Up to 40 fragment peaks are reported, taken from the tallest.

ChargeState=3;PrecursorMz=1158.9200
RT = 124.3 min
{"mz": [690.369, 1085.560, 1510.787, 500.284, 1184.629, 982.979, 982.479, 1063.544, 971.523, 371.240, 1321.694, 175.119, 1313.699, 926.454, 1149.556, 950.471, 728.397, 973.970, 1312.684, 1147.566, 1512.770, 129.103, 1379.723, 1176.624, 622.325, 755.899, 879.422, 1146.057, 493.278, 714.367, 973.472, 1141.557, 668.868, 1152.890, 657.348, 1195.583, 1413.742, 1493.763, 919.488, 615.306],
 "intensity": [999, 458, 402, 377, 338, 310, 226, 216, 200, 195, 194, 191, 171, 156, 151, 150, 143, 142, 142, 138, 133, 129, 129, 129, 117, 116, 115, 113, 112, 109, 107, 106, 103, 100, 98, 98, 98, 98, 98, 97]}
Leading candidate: IEIHEQEAILHNFSSTNPTQVNGSVIDEPVR isolated at M+1, 0.85 / IEIHEQEAILHNFSSTN[+0.9840]PTQVNGSVIDEPVR, 0.05
Modifications: none
Intensity explained: 67%
Bond coverage: 19 of 30
From protein: Proliferation marker protein Ki-67 (MKI67, P46013)
Species: Homo sapiens
Observed mass: 3473.738 Da (M+1 peak)
Order not shown by the fragments: I1-H4, Q6-E7, F13-N17, G23-V25, P29-V30
Fragment annotation (first sequence):
1085.560  y10
1510.787  y14
500.284  y4
1184.629  y11
982.979  b17++ 13C
982.479  b17++
1063.544  b9
971.523  y9
371.240  y3
175.119  y1
1313.699  b11
1149.556  y21++
950.471  b8
728.397  y6
973.970  b17-NH3++
1312.684  y12
1176.624  b10
622.325  b5
755.899  y14++
879.422  b7
493.278  b4
714.367  b12++
973.472  b17-H2O++
657.348  b11++
1413.742  y13
1493.763  y14-NH3
615.306  y5

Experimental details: Biological source: Homo sapiens. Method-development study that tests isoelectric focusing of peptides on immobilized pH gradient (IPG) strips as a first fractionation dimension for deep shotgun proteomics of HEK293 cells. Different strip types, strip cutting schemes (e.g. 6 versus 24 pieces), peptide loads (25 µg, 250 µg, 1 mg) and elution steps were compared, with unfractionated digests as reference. Recorded for this sample: run type: fraction series; strain: HEK293; material: cells; dose: 250 µg peptide; fraction: 03. Proteins were cut into peptides with trypsin. Fragmentation was carried out by HCD.